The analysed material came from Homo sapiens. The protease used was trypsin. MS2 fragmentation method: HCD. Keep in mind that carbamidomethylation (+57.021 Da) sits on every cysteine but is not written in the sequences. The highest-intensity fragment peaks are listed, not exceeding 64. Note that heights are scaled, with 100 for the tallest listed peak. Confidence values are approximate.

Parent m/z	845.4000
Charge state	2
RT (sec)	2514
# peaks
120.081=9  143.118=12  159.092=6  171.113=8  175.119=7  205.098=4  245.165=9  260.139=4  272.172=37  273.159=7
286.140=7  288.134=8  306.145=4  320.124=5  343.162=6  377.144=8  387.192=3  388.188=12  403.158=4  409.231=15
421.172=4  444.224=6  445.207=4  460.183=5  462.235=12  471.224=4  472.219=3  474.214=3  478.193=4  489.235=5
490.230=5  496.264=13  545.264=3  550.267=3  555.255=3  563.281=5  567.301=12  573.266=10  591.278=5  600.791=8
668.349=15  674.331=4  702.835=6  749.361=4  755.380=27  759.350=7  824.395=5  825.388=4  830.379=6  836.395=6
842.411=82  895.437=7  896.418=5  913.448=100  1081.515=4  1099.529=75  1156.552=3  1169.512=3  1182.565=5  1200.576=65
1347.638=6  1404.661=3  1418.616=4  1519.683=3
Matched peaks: 175.119 [y1 +R], 272.172 [y2 +P], 409.231 [y3 +H], 496.264 [y4 +S], 567.301 [y5 +A], 668.349 [y6 +T], 755.380 [y7 +S], 842.411 [y8 +S], 913.448 [y9 +A], 1099.529 [y10 +W], 550.267 [y10²⁺], 1200.576 [y11 +T], 600.791 [y11²⁺], 1347.638 [y12 +F], 674.331 [y12²⁺], 1404.661 [y13 +G], 702.835 [y13²⁺], 1519.683 [y14 +N[+0.9840]], 171.113 [b2 +GL], 286.140 [b3 +N[+0.9840]], 343.162 [b4 +G], 490.230 [b5 +F], 591.278 [b6 +T], 824.395 [y8-H2O], 825.388 [y8-NH3], 895.437 [y9-H2O], 896.418 [y9-NH3], 1081.515 [y10-H2O], 1182.565 [y11-H2O], 472.219 [b5-H2O], 573.266 [b6-H2O], 759.350 [b7-H2O], 830.379 [b8-H2O], 143.118 [a2], 462.235 [a5], 563.281 [a6], 836.395 [p-H2O²⁺], 205.098 [internal GF], 260.139 [internal TW-CO], 288.134 [internal TW], 306.145 [internal GFT], 320.124 [internal N[+0.9840]GF], 421.172 [internal N[+0.9840]GFT], 120.081 [imm(F)], 159.092 [imm(W)]
Best candidate: GLN[+0.9840]GFTWASSTASHPR
Estimated confidence: high
Modified residues: deamidation on N3
Precursor error: -3.1 ppm
Backbone bonds with an ion: 14 of 15
From protein: Carbohydrate sulfotransferase 6 (CHST6, Q9GZX3)
Position in protein: 379-394
Species: Homo sapiens
Observed mass: 1688.785 Da
Residues the ladder does not order: G1-L2